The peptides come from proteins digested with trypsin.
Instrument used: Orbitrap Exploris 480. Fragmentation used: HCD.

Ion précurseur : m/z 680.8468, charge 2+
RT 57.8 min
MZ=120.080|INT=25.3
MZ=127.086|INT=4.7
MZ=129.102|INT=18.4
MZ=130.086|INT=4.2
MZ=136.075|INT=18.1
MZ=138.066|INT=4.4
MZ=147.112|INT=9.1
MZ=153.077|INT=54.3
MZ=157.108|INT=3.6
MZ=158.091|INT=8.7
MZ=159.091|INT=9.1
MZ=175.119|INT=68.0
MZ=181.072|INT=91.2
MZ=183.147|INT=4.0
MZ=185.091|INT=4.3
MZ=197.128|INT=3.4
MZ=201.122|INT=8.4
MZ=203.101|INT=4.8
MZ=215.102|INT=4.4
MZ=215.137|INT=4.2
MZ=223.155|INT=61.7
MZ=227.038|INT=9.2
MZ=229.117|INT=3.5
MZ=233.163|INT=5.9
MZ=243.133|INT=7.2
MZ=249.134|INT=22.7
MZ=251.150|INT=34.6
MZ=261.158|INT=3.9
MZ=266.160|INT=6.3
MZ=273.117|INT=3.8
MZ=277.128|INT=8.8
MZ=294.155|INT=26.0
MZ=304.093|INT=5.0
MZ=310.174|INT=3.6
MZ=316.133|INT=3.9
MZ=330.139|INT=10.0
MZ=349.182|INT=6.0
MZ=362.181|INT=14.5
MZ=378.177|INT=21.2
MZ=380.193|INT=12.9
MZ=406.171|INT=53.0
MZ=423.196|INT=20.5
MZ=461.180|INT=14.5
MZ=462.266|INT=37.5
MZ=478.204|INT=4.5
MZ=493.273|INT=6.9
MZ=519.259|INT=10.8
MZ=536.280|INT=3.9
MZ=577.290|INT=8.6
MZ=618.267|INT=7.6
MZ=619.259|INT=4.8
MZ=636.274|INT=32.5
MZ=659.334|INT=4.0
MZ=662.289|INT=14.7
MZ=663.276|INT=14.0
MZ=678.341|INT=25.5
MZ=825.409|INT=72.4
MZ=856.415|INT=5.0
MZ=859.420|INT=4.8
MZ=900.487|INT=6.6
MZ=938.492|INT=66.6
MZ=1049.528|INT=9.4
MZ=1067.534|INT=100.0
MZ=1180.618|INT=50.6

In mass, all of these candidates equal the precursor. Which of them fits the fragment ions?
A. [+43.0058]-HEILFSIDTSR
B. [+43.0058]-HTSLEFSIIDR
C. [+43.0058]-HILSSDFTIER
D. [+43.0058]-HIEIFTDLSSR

The answer is D.

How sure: 0.90
Assigned peaks: y1 +R (175.119), y3 +SS (349.182), y4 +L (462.266), y5 +D (577.290), y6 +T (678.341), y7 +F (825.409), y8 +I (938.492), y9 +E (1067.534), y10 +I (1180.618), b1 +[+43.0058]-H (181.072), b2 +I (294.155), b3 +E (423.196), b4 +I (536.280), y1-H2O (157.108), y1-NH3 (158.091), y9-H2O (1049.528), a1 (153.077), a2 (266.160), int. LS (201.122), int. IE-CO (215.137), int. DL (229.117), int. IF-CO (233.163), int. IE (243.133), int. IF (261.158), F immonium (120.080)